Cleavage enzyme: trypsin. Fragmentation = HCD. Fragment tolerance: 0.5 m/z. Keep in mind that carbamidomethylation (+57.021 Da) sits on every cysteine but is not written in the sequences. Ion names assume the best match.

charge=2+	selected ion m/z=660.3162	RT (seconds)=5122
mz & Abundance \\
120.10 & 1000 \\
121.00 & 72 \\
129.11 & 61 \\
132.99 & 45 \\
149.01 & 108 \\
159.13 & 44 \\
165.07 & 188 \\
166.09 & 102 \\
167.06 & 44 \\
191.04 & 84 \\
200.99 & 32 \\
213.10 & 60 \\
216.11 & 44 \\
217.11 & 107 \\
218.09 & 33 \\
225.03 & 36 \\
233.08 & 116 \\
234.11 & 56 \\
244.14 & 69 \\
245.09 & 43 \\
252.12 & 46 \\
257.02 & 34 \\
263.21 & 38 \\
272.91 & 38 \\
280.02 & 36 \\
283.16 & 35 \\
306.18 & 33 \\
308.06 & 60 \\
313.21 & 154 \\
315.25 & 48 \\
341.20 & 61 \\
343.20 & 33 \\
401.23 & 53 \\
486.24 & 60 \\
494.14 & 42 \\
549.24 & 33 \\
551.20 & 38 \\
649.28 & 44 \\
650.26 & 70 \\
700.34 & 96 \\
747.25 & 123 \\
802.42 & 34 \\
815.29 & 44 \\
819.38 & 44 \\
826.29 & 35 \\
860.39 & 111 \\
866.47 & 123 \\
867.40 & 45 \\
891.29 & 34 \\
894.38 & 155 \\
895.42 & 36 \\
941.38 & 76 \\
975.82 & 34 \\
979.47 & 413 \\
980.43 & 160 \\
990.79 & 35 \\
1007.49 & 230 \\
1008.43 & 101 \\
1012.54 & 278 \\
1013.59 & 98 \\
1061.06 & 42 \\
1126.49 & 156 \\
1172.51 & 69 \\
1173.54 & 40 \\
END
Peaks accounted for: y1 = 166.09, y2 = 313.21, y7 = 941.38, y8 = 1012.54, y9 = 1172.51, b2 = 308.06, b4 = 494.14, b5 = 650.26, b6 = 747.25, b7 = 894.38, b8 = 1007.49, y1-NH3 = 149.01, a2 = 280.02, a7 = 866.47, a8 = 979.47, a9 = 1126.49, b7 isotope = 895.42, b8 isotope = 1008.43, y8 isotope = 1013.59, y9 isotope = 1173.54
ID: FCADRPFLFF, very strong
PTMs: only the fixed ones; Molecular formula: C65H86N14O14S; Calculated mass: 1318.6169 Da; Mass error: +0.7 ppm; Share of listed intensity explained: 42%; Cleavages seen: 9 of 9; Precursor neutral mass: 1318.618 Da; Cleavage: one end was not made by the enzyme; Stretches of unproven order: none